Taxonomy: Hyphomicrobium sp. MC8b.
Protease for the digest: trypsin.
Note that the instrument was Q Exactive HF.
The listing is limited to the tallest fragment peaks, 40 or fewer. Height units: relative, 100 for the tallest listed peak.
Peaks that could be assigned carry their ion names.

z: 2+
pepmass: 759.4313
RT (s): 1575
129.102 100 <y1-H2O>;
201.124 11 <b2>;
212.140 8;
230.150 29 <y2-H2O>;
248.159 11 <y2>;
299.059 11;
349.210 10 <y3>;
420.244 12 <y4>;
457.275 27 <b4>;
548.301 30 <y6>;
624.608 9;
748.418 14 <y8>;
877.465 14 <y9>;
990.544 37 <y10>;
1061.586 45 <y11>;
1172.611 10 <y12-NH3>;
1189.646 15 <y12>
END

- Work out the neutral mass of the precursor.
  Subtract 1.00728 from the m/z and multiply the result by 2: 1516.848 Da.

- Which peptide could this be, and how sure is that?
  {"VTKQALETVGAATTK": 0.99}